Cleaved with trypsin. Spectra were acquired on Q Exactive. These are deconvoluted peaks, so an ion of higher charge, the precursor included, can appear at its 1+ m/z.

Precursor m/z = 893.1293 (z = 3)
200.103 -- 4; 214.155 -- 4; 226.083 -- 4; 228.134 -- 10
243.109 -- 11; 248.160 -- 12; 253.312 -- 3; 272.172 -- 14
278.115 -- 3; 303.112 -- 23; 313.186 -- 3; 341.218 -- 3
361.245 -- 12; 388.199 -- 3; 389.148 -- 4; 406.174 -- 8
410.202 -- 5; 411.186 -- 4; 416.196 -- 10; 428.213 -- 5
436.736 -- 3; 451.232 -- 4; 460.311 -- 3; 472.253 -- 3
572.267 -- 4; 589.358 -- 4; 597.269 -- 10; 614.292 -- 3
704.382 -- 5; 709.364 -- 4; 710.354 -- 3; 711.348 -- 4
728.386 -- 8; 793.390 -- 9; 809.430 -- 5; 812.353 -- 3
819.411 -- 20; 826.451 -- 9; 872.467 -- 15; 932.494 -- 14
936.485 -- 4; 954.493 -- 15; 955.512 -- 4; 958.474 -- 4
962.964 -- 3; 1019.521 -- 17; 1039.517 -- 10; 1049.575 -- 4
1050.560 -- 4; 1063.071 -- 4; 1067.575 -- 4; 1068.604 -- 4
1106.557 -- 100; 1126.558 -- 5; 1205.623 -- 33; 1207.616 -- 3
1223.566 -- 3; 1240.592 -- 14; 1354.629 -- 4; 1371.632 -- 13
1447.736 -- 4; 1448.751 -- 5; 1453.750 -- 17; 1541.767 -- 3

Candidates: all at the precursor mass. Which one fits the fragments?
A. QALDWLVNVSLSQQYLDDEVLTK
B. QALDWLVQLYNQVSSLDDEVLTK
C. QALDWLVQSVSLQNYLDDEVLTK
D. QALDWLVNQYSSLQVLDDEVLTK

QALDWLVQLYNQVSSLDDEVLTK, listed as B. b and y ions matched: 13 for A, 18 for B, 14 for C and 13 for D.

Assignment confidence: very high, 99%
Assigned peaks:
200.103 → b2
228.134 → internal VQ
243.109 → internal NQ
248.160 → y2
278.115 → internal YN
313.186 → b3
341.218 → internal LVQ
361.245 → y3
406.174 → internal YNQ
411.186 → b4-NH3
428.213 → b4
460.311 → y4
589.358 → y5
597.269 → b5-NH3
614.292 → b5
704.382 → y6
709.364 → b6-H2O
710.354 → b6-NH3
819.411 → y7
826.451 → b7
932.494 → y8
936.485 → b8-H2O
954.493 → b8
1019.521 → y9
1049.575 → b9-H2O
1050.560 → b9-NH3
1067.575 → b9
1106.557 → y10
1205.623 → y11
1447.736 → y13
1448.751 → y13 iso1